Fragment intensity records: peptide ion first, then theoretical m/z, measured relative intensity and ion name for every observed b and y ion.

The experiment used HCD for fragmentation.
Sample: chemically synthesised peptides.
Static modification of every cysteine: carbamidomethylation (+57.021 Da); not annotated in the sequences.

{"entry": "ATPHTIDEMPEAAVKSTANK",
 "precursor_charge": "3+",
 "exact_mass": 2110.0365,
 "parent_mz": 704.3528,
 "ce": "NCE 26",
 "MZ": [147.11,445.26,520.27,558.31,623.83,648.37,688.35,745.86,747.44,802.40,818.47,852.93,865.41,889.51,921.46,969.98,996.45,1018.55,1115.61],
 "intensity": [222,333,222,999,111,222,222,222,222,222,222,666,222,111,333,333,444,111,333],
 "assignment": ["y1","y9++","y5","y11++","y12++","y6","y13++","y14++","y7","y15++","y8","y16++","b8","y9","y17++","y18++","b9","y10","y11"]}

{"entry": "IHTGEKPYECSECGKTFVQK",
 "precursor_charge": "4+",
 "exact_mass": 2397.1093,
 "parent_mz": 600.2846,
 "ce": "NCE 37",
 "MZ": [147.11,251.15,275.17,352.20,374.24,404.24,409.22,484.26,521.31,528.26,538.26,548.78,578.26,592.29,620.96,622.36,626.61,651.79,666.36,672.31,682.98,716.31,716.66,736.83,750.45,796.33,807.47,818.36,824.84,866.89,888.89,930.93,939.41,1055.52,1096.55,1183.58,1343.61,1431.62,1472.65],
 "intensity": [320,999,180,100,110,10,10,70,90,10,60,10,40,40,30,220,10,20,30,60,20,30,40,80,40,10,110,70,30,170,20,20,20,20,30,40,40,20,20],
 "assignment": ["y1","b2","y2","b3","y3","y7++","b4","y8++","y4","b9++","b5","y9++","y14+++","y10++","y15+++","y5","b16+++","b11++","b6","y11++","y17+++","b12++","y18+++","y12++","y6","b13++","y7","y13++","b14++","y14++","b15++","y15++","b16++","b9","y9","y10","y11","b12","y12"]}

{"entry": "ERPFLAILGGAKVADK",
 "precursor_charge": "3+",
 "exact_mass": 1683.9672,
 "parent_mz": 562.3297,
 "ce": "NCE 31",
 "MZ": [147.11,262.14,286.15,316.19,322.18,333.18,344.70,357.70,373.21,414.24,429.76,432.25,470.78,486.30,499.30,521.82,530.27,560.34,627.37,631.38,643.36,676.91,688.40,700.42,714.39,745.42,769.94,827.48,858.50,940.56,971.59,997.58,1042.63,1054.60,1125.64],
 "intensity": [140,50,40,10,50,50,90,310,300,160,500,100,60,90,20,20,80,60,10,40,180,30,170,30,999,969,120,759,390,60,40,20,10,10,20],
 "assignment": ["y1","y2","b2","y6++","b5++","y3","y7++","b6++","y8++","b7++","y9++","y4","b8++","y10++","b9++","y11++","b4","y5","b12++","y6","b5","b13++","y7","y14++","b6","y8","b15++","b7","y9","b8","y10","b9","y11","b10","b11"]}

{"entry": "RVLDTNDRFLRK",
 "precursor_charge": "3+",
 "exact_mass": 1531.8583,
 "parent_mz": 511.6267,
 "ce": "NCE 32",
 "MZ": [147.11,256.18,303.21,360.24,369.26,416.30,417.75,484.29,485.76,525.30,559.29,563.37,582.81,585.34,615.83,639.35,688.89,693.88,699.38,814.41],
 "intensity": [60,20,20,290,60,40,20,909,80,999,60,100,30,70,110,160,140,60,50,210],
 "assignment": ["y1","b2","y2","y5++","b3","y3","y6++","b4","b8++","y8++","b9++","y4","y9++","b5","b10++","y10++","y11++","b11++","b6","b7"]}

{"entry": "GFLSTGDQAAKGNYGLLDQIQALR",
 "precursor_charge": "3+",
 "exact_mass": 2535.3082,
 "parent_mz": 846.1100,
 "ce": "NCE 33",
 "MZ": [175.12,205.10,288.20,318.18,359.24,405.21,478.78,487.30,506.26,600.38,624.30,678.31,728.44,734.35,794.94,806.37,830.46,843.47,865.98,877.41,930.01,948.44,956.55,987.52,1016.03,1066.56,1069.64,1076.54,1110.07,1126.66,1166.62,1247.60,1289.72,1403.76,1410.66,1460.79,1588.88,1659.92,1730.95],
 "intensity": [440,749,160,330,330,130,10,609,20,380,20,30,849,20,180,10,100,999,60,30,60,20,729,40,110,120,150,30,230,529,40,50,200,110,10,470,120,90,20],
 "assignment": ["y1","b2","y2","b3","y3","b4","y8++","y4","b5","y5","b13++","b7","y6","b15++","y14++","b8","y15++","y7","y16++","b9","y17++","b10","y8","y18++","y19++","y20++","y9","b11","y21++","y10","y22++","b13","y11","y12","b14","y13","y14","y15","y16"]}

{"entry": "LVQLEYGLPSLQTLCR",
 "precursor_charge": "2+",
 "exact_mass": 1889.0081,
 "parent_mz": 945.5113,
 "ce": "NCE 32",
 "MZ": [175.12,213.16,335.15,341.22,448.23,454.30,549.28,583.34,677.34,746.41,790.42,803.43,877.46,916.51,974.51,1087.59,1144.61,1307.68,1436.72,1549.80,1677.86],
 "intensity": [30,70,30,290,20,70,50,50,50,20,30,40,30,20,999,90,430,340,200,100,10],
 "assignment": ["y1","b2","y2","b3","y3","b4","y4","b5","y5","b6","y6","b7","y7","b8","y8","y9","y10","y11","y12","y13","y14"]}

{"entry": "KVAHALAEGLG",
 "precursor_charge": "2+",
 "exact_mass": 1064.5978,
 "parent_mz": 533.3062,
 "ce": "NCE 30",
 "MZ": [189.12,228.17,246.14,254.16,299.21,310.70,346.22,375.19,410.74,436.27,439.25,446.22,495.79,507.30,559.31,620.39,630.35,691.42,767.40,820.47,838.44,877.49,937.51],
 "intensity": [210,20,90,40,40,40,90,50,150,100,999,40,490,110,20,190,20,160,40,230,30,889,10],
 "assignment": ["y2","b2","y3","b5++","b3","b6++","b7++","y4","b8++","b4","b9++","y5","b10++","b5","y6","b6","y7","b7","y8","b8","y9","b9","y10"]}

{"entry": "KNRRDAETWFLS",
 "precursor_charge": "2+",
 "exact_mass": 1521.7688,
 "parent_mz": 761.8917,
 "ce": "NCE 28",
 "MZ": [219.13,371.21,399.25,435.73,486.25,555.35,579.29,640.82,652.83,653.33,670.37,697.84,709.37,741.41,853.41,870.45,1124.54],
 "intensity": [55,44,33,220,154,66,274,55,867,351,198,66,999,44,66,66,44],
 "assignment": ["y2","b6++","b3","b7++","b8++","b4","b9++","y10++","b10++","y5","b5","y11++","b11++","b6","y7","b7","y9"]}

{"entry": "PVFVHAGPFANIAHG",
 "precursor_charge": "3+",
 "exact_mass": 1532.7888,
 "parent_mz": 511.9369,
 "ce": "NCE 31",
 "MZ": [197.13,213.10,284.14,290.67,326.18,344.20,354.70,397.22,413.71,442.22,443.27,476.76,511.26,512.27,546.27,569.30,580.32,582.30,595.81,625.84,669.34,708.38,718.88,729.37,805.44,826.42,883.44,954.48,1023.54,1091.54,1137.58],
 "intensity": [480,999,330,569,150,270,340,70,320,60,160,80,190,500,559,340,250,330,150,220,440,150,190,240,50,230,420,240,50,70,150],
 "assignment": ["b2","y2","y3","b5++","b6++","b3","b7++","y4","y8++","y9++","b4","b9++","y5","b10++","y11++","b11++","b5","y6","y12++","b12++","y13++","b7","y14++","y7","b8","y8","y9","y10","b10","y11","b11"]}

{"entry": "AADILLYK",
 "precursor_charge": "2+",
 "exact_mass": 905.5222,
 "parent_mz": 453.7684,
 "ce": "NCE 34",
 "MZ": [143.08,147.11,258.11,310.18,371.19,423.26,484.28,536.34,649.43,764.46,835.49],
 "intensity": [629,340,440,999,70,539,30,480,260,609,220],
 "assignment": ["b2","y1","b3","y2","b4","y3","b5","y4","y5","y6","y7"]}

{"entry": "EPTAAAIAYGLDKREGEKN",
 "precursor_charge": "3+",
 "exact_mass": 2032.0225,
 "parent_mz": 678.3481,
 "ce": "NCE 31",
 "MZ": [133.06,227.10,261.16,430.73,447.22,488.25,573.30,576.26,654.83,690.35,725.38,732.36,746.89,782.41,817.93,853.45,860.46,903.97,975.49,1088.57,1145.59,1308.65,1379.69],
 "intensity": [110,30,40,60,20,10,120,10,210,589,30,40,559,999,879,270,100,320,40,10,70,40,30],
 "assignment": ["y1","b2","y2","y7++","y4","y8++","y10++","y5","y11++","y12++","b8","y6","y13++","y14++","y15++","y16++","y7","y17++","y8","y9","y10","y11","y12"]}